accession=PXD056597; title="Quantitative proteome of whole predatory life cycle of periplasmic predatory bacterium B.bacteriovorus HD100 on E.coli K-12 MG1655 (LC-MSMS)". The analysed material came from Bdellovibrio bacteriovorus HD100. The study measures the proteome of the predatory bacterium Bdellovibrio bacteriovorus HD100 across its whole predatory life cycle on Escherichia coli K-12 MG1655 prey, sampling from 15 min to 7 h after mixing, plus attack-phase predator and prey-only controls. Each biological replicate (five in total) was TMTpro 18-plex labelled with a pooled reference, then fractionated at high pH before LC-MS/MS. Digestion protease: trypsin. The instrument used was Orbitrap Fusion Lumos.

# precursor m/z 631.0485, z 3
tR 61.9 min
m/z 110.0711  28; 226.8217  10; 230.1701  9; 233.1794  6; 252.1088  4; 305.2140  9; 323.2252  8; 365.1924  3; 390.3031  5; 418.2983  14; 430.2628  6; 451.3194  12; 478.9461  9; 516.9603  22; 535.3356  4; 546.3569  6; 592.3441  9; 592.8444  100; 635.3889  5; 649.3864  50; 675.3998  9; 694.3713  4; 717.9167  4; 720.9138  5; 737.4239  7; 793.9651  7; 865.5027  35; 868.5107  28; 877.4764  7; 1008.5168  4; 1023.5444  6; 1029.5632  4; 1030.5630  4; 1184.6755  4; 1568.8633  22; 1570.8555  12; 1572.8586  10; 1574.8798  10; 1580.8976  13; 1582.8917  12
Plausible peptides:
1. [TMTpro]-LQEMAMK[TMTpro]K[TMTpro]	strong, 90%
Modified residues: a TMTpro tag on the N-terminus, a TMTpro tag on K7 and a TMTpro tag on K8
Elemental formula: C65[13C]21H150N14[15N]6O21S2
Precursor mass error: -0.8 ppm
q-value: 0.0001
Observed mass: 1890.124 Da
Residues the ladder does not order: M4-A5
Assignments: 451.3194 is y1 | 737.4239 is y7^2+ | 418.2983 is b1 | 546.3569 is b2 | 675.3998 is b3 | 877.4764 is b5 | 1008.5168 is b6 | 720.9138 is b7^2+ | 390.3031 is a1 | 305.2140 is tag ion